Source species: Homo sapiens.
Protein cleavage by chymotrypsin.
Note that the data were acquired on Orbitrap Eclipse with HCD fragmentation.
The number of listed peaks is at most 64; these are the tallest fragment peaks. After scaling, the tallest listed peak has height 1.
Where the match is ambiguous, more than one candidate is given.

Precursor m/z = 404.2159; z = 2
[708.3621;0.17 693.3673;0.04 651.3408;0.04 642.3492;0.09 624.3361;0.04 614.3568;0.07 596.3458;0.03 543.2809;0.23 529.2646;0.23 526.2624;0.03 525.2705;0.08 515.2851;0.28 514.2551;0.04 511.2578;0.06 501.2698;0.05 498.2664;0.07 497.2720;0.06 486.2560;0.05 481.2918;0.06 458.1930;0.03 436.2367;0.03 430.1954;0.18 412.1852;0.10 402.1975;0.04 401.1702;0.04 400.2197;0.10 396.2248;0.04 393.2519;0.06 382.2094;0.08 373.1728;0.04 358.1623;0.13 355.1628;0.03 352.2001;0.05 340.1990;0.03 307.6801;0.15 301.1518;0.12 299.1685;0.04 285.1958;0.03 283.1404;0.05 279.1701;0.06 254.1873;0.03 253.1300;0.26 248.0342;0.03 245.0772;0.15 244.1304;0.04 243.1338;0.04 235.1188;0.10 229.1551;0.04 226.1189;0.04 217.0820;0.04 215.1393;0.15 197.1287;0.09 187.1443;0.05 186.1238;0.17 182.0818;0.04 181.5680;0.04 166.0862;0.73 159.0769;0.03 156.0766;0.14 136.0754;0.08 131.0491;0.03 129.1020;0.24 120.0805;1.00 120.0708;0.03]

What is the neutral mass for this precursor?
Computed: 806.417 Da. Method: (m/z − 1.00728) × 2.

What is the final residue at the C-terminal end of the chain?
F, phenylalanine.

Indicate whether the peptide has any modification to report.
No, none to report.

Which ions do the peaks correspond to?
y1 at 166.0862 | y2 at 279.1701 | y5 at 651.3408 | y6 at 708.3621 | b3 at 285.1958 | b4 at 400.2197 | b5 at 529.2646 | b6 at 642.3492 | b4-H2O at 382.2094 | b5-H2O at 511.2578 | b6-H2O at 624.3361 | a2 at 129.1020 | a5 at 501.2698 | a6 at 614.3568 | int(GK) at 186.1238 | int(EL-CO) at 215.1393 | int(DE-CO) at 217.0820 | int(EL) at 243.1338 | int(KD) at 244.1304 | int(DE) at 245.0772 | int(GKD) at 301.1518 | int(KDE-H2O) at 355.1628 | int(DEL) at 358.1623 | int(KDE) at 373.1728 | int(GKDE) at 430.1954 | int(KDEL) at 486.2560 | immonium F at 120.0805

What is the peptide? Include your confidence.
VGKDELF - 98%

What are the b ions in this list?
b3, b4, b5 and b6.

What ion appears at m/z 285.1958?
mz=285.1958; ion=b3; description=the first 3 residues (VGK), charge 1+

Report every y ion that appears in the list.
y1, y2, y5 and y6.

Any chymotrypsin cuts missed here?
1, namely after L6.